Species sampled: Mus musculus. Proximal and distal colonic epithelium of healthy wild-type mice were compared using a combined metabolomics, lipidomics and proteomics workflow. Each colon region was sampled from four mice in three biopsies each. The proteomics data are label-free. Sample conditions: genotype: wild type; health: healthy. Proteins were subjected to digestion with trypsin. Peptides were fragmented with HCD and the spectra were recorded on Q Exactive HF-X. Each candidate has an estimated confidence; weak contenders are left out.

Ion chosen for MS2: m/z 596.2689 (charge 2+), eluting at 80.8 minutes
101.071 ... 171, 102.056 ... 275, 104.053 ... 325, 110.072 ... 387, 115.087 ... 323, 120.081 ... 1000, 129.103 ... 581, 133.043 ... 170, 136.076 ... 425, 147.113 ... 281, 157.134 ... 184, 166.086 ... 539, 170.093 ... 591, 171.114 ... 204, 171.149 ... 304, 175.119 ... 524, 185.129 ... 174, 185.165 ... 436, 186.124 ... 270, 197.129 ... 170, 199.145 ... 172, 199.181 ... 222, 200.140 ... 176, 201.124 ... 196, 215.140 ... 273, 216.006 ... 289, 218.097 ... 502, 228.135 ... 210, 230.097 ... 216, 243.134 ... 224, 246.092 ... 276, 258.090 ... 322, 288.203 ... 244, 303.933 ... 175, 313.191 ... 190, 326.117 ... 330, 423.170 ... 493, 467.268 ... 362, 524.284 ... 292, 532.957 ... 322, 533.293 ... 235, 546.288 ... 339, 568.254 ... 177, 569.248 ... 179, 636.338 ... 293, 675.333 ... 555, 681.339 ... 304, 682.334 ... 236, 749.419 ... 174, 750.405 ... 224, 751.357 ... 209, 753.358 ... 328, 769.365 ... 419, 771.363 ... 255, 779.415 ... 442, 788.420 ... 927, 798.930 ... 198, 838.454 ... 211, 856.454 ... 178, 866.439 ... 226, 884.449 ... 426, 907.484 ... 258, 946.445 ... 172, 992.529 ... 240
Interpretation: NMSVHLSPC[Carbamidomethyl]F, probability 99%
Mods: carbamidomethylation on C9
Precursor error: +1.7 ppm
Bond coverage: 6 of 9
Measured neutral mass: 1190.523 Da
Specificity: one end was not made by the enzyme
Order not fixed by the main ion series: N1-M2, S3-H5
Ions assigned: [(120.081, "immonium F"), (166.086, "y1"), (218.097, "a2"), (423.170, "y3"), (769.365, "b7"), (110.072, "immonium H"), (326.117, "y2"), (104.053, "immonium M"), (246.092, "b2"), (682.334, "b6"), (751.357, "b7-H2O"), (569.248, "b5"), (946.445, "y8"), (133.043, "immonium C(cam)")]